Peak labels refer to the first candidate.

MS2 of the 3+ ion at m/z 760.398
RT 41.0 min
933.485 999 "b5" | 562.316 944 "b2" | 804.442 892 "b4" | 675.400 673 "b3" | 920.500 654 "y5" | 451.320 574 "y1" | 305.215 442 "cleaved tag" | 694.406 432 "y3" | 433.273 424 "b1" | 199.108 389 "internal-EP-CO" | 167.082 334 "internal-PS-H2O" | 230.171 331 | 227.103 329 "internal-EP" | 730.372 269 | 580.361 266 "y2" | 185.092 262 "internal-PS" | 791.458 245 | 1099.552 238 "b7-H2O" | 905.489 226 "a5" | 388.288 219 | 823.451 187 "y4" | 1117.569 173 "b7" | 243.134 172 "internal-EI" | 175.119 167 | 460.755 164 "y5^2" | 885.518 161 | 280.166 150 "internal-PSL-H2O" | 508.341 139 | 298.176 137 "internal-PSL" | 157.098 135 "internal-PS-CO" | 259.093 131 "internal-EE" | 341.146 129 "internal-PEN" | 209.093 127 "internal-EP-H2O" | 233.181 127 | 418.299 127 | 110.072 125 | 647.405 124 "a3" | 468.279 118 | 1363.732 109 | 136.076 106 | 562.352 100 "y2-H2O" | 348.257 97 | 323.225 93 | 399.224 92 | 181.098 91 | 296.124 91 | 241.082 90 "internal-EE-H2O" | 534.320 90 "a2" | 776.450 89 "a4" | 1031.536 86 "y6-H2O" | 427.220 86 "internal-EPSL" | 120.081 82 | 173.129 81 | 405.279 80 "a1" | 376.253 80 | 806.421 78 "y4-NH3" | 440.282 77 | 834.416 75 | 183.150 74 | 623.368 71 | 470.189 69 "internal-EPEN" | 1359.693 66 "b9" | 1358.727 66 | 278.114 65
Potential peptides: {"[TMTpro]-QEIEEPSLEPENEK[TMTpro]": "very strong, 99%"}
Modifications: a TMTpro tag on the N-terminus and a TMTpro tag on K14
Elemental formula: C86[13C]14H161N19[15N]4O36
Share of listed intensity explained: 76%
Backbone bonds with an ion: 11 of 13
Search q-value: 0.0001
Organism: Homo sapiens
Cleavage: one end was not made by the enzyme
Order taken from the database: P6-S7, L8-E9

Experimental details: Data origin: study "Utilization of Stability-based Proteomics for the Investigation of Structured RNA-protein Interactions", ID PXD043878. Source species: Homo sapiens. Sample conditions: strain: LNCaP; material: nuclear lysate. Digest: trypsin. Mass spectrometer: Orbitrap Exploris 480. Fragmentation method: HCD.